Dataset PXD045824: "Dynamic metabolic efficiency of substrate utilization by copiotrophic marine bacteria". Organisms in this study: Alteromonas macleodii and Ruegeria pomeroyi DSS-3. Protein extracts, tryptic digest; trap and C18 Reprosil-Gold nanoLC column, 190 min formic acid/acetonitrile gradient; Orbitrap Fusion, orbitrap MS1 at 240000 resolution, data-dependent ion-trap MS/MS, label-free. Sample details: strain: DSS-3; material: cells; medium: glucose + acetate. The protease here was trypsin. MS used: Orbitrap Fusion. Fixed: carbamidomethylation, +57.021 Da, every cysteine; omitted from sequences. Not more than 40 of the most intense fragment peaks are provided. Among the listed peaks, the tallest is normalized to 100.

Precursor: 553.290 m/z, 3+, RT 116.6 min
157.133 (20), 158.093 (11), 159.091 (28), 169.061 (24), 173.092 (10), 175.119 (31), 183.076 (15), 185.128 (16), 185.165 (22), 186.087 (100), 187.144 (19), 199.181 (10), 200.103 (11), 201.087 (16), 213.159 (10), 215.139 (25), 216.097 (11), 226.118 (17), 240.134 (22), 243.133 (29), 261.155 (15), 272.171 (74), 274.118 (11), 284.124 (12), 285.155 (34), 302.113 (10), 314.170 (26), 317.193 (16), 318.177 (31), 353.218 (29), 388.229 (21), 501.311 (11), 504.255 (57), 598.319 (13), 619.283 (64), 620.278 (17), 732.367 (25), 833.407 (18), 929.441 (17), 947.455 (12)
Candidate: ANVIEALNTIDWGNK (prob. 99%)
Elemental formula: C73H116N20O24
Monoisotopic mass: 1656.8471 Da
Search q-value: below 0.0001
Species: Ruegeria pomeroyi
Precursor neutral mass: 1656.848 Da
Ion assignments: 157.133 AL-28 internal | 158.093 a2 | 159.091 Imm-W | 169.061 b2-17 | 173.092 EA-28 internal | 183.076 EA-18 internal | 185.128 AL internal | 185.165 VI-28 internal | 186.087 b2 | 187.144 TI-28 internal | 201.087 EA internal | 213.159 VI internal | 215.139 TI internal | 216.097 NT internal | 243.133 IE internal | 261.155 y2 | 274.118 DW-28 internal | 285.155 b3 | 302.113 DW internal | 314.170 IEA internal | 318.177 y3 | 504.255 y4 | 598.319 b6 | 619.283 y5 | 732.367 y6 | 833.407 y7 | 929.441 y8-18 | 947.455 y8